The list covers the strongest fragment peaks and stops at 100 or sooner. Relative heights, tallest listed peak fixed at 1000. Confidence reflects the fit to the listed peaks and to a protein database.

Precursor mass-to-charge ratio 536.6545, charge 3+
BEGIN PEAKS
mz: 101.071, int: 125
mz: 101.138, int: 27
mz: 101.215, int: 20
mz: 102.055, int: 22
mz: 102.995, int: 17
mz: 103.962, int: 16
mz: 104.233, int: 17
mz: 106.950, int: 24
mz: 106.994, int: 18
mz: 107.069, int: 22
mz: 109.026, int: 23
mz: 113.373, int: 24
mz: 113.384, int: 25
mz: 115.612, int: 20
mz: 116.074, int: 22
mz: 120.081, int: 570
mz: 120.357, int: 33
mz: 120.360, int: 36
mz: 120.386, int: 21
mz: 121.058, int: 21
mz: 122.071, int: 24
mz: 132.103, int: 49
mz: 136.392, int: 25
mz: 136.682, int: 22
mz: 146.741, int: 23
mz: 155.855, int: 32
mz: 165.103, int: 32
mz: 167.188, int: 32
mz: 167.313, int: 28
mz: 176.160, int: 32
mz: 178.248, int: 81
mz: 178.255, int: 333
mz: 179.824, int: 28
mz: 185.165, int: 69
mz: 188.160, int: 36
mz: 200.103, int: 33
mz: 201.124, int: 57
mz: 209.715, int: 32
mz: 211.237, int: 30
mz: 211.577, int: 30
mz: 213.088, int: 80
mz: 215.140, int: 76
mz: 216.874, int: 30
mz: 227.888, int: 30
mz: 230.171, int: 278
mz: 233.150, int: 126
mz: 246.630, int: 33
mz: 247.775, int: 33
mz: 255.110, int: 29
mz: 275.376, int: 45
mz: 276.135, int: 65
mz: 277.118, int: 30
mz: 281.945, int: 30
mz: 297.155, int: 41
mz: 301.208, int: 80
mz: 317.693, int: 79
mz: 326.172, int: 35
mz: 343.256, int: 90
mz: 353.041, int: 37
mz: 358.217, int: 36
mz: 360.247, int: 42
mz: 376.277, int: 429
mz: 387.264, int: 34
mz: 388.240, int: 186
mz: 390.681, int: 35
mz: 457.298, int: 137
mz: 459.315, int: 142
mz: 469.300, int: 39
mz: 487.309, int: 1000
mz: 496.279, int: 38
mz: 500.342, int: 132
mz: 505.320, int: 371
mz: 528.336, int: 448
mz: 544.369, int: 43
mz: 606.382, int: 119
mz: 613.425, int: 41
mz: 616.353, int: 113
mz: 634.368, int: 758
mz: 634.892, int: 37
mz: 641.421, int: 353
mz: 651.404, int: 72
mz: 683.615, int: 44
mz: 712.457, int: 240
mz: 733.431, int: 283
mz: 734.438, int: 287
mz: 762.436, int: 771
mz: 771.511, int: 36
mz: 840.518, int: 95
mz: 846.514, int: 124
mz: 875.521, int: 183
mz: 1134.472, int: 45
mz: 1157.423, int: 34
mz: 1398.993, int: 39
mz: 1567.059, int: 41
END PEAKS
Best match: (+229.16)-ASVFQLVEEK(+229.16) - secure, 99%
Share of listed intensity explained: 50%
Protein: Rubrerythrin (Dhaf_2235, B8FSQ7)
Location: 202-211
Peptide ends: one end was not made by the enzyme
Order not shown by the fragments: F4-Q5, V7-E8
Matched peaks:
487.309  b3
762.436  b5
120.081  Imm-F
376.277  y1
505.320  y2
734.438  a5
733.431  y4
230.171  whole tag
388.240  b2
875.521  b6
459.315  a3
101.071  Imm-Q
846.514  y5
616.353  y3-H2O
301.208  b1
276.135  int(FQ)
360.247  a2
469.300  b3-H2O
358.217  y4-H2O++
102.055  Imm-E

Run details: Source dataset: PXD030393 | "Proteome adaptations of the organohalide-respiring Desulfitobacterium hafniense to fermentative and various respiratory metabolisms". Sample from Desulfitobacterium hafniense DCB-2. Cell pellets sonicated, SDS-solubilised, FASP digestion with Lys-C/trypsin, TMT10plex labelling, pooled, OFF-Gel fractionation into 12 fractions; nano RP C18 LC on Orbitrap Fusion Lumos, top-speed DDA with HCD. Recorded for this sample: strain: DCB-2; material: cells; extract: OFF-Gel peptide fraction; fraction: 03. The protein sample was treated with trypsin for digestion. MS2 spectra: HCD, acquired on Orbitrap Fusion Lumos.